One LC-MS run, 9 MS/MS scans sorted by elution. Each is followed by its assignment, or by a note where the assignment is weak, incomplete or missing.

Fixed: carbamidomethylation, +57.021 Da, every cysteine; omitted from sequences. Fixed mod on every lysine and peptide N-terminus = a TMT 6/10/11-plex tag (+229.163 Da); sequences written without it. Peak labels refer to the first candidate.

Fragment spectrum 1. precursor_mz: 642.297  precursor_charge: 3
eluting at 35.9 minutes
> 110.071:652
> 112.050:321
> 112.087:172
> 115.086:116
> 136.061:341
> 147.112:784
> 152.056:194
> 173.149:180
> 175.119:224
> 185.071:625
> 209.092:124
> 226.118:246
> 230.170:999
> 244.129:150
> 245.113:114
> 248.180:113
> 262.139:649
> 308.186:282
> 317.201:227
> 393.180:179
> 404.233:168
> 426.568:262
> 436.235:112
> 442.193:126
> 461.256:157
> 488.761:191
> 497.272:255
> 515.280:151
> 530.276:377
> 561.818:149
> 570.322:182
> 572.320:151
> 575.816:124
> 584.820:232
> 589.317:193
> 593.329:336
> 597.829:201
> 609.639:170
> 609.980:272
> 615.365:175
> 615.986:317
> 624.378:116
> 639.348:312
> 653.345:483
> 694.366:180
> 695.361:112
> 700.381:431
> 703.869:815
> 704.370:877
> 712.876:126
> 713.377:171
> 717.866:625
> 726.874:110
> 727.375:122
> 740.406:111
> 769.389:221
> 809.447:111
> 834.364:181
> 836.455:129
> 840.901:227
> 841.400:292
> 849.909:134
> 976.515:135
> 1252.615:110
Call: no peptide assigned

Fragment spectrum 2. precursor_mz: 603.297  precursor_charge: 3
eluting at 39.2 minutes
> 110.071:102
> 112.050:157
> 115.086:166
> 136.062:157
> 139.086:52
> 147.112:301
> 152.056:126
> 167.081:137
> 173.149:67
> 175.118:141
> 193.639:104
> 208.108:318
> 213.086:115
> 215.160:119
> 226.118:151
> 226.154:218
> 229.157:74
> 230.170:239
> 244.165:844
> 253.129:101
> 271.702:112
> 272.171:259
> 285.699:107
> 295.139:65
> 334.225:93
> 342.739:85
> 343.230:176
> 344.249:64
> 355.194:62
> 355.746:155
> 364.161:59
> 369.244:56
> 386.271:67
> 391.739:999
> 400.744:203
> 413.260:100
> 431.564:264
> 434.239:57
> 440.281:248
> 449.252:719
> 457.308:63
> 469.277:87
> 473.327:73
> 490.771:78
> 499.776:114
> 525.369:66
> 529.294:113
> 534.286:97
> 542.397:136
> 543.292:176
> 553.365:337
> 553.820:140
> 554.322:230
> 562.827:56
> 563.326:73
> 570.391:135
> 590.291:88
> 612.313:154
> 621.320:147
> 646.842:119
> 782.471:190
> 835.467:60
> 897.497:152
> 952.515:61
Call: unidentified

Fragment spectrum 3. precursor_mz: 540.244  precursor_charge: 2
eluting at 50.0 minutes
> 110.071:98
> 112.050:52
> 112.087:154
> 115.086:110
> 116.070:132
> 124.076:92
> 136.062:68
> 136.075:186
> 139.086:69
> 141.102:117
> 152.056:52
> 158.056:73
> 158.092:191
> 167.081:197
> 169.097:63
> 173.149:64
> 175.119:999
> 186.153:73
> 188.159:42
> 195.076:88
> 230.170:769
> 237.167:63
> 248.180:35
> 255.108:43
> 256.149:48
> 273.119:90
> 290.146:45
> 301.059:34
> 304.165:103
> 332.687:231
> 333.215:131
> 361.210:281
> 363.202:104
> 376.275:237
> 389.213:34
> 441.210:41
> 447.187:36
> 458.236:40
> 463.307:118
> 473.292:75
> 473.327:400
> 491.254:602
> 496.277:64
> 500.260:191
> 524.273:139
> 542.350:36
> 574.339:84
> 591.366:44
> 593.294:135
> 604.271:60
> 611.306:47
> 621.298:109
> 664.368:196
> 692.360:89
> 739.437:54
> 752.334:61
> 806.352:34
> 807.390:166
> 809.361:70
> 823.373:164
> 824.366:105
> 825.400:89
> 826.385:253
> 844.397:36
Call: no reliable match

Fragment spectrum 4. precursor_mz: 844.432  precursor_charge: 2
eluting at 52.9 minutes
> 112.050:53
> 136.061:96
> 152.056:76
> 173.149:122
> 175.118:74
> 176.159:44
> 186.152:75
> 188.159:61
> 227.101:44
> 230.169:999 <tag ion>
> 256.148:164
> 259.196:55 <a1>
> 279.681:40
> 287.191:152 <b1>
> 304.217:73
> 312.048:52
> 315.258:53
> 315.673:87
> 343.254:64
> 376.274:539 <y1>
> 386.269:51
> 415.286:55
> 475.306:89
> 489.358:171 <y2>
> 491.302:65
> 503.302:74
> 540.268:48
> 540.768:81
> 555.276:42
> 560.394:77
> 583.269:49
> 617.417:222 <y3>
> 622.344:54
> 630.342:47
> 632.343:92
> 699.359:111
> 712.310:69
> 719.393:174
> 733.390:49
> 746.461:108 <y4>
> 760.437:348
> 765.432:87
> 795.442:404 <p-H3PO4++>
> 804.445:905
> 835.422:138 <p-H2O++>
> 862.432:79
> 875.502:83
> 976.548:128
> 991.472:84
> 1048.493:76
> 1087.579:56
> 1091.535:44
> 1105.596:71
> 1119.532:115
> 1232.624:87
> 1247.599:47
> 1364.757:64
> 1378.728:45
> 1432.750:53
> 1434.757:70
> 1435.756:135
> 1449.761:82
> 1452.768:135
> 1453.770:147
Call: GCQVT[+79.9663]SEQIK
Posterior probability: 30%
Competing matches: GCQVTS[+79.9663]EQIK (prob. 15%); GQCS[+79.9663]ISQELK (prob. 5%)

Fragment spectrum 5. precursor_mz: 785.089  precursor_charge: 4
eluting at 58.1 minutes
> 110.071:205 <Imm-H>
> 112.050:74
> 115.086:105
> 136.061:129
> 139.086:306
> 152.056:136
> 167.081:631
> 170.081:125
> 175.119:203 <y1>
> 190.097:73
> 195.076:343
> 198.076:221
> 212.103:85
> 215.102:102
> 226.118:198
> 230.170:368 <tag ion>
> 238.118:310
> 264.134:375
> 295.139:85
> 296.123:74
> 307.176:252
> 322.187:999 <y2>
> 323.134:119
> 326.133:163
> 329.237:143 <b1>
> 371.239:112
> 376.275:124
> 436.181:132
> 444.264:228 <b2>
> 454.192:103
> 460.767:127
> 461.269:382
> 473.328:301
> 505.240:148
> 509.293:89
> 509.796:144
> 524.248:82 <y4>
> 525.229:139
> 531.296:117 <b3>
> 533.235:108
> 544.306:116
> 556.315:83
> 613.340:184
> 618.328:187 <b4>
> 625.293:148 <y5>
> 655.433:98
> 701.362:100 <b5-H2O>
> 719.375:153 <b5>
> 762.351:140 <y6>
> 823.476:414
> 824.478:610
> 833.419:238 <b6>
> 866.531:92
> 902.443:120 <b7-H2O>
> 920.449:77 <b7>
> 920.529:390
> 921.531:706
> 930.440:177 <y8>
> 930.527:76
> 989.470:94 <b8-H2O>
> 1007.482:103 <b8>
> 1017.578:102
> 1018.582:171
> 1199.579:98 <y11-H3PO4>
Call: VDSSTNSSPS[+79.9663]PQQSESLS[+79.9663]PAHTSDFR
Posterior probability: 50%
Competing matches: VDSSTNSSPS[+79.9663]PQQSES[+79.9663]LSPAHTSDFR (prob. 20%); VDSSTNSSPSPQQS[+79.9663]ESLS[+79.9663]PAHTSDFR (prob. 15%); VDSSTNSSPSPQQS[+79.9663]ES[+79.9663]LSPAHTSDFR (prob. 5%)
Too few site-determining ions to place the modification firmly.

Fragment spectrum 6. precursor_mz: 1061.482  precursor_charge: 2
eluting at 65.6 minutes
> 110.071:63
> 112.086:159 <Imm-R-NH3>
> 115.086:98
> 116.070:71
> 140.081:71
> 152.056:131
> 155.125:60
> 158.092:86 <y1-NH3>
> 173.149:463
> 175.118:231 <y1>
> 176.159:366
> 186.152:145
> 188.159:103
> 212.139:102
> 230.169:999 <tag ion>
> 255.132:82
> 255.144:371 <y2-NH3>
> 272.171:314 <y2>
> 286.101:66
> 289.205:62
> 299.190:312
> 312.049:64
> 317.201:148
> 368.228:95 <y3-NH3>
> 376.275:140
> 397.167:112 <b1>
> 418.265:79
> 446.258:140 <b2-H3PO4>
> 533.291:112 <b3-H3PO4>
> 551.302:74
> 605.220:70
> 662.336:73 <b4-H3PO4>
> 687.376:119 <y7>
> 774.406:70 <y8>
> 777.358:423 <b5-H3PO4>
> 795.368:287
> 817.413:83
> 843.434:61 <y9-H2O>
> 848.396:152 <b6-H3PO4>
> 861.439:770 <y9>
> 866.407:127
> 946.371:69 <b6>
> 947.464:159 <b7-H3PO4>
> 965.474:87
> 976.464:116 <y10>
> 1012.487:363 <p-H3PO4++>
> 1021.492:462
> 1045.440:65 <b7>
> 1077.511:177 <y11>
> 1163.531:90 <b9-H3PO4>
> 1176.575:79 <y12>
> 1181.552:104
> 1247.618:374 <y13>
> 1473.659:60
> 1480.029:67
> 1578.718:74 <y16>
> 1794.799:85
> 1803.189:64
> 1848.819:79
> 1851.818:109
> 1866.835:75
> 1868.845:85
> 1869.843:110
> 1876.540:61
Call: S[+79.9663]FSEDAVTDSSGSGTLPR
Posterior probability: 95%
Competing matches: SFS[+79.9663]EDAVTDSSGSGTLPR (prob. 5%)
Too few site-determining ions to place the modification firmly.

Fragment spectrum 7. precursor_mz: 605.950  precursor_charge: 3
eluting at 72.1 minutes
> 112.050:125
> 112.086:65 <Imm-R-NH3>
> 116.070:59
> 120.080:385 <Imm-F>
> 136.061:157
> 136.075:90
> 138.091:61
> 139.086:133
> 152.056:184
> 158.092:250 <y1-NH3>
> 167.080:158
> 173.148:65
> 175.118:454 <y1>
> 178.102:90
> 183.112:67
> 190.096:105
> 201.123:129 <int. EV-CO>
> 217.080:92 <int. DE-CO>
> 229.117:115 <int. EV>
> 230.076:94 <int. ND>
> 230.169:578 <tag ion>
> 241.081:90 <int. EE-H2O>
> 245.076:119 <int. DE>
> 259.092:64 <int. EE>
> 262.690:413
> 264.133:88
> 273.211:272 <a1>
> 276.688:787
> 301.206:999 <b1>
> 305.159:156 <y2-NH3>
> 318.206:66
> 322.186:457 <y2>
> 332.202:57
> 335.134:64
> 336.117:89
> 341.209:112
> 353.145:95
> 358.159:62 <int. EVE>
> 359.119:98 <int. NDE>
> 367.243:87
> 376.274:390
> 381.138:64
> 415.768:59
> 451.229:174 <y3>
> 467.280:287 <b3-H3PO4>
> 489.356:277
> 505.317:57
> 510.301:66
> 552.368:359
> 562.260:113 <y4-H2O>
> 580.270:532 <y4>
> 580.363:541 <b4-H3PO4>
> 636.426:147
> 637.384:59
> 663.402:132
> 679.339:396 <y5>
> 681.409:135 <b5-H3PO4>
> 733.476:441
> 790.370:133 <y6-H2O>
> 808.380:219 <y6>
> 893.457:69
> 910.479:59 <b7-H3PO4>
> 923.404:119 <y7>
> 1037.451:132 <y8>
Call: APS[+79.9663]LTNDEVEEFR
Posterior probability: 95%

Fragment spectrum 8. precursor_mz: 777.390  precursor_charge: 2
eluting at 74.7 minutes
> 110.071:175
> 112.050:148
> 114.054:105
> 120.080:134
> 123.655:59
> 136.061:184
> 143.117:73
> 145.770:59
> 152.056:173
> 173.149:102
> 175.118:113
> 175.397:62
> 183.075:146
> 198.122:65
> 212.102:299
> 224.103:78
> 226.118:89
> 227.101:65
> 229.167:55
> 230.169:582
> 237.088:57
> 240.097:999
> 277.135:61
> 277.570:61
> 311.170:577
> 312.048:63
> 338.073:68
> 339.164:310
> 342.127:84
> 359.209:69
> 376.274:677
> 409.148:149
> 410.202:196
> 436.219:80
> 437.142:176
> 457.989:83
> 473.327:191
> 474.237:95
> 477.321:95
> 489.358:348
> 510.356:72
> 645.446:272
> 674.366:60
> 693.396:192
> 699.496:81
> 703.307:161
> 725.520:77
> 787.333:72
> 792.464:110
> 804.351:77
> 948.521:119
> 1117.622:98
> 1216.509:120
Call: unknown

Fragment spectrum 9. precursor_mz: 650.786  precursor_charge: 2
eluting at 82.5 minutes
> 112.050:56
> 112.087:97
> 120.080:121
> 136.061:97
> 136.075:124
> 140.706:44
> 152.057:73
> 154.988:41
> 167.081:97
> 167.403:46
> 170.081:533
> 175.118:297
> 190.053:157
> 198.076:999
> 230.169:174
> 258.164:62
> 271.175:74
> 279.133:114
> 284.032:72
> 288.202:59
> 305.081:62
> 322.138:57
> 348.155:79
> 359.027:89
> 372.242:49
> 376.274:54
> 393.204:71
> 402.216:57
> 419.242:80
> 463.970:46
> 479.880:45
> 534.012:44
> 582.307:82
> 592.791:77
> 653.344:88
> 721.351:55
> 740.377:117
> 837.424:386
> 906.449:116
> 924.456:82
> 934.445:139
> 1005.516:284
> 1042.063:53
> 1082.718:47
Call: no confident match

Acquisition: Sample source (organism): Homo sapiens. Cell lysates digested, labelled with tandem mass tags, phosphopeptides enriched by immobilized metal affinity chromatography (stepwise elution fractions); LC-MS/MS on a Q Exactive with MS2-based TMT quantitation. The digesting enzyme was trypsin. Instrument of acquisition: Q Exactive.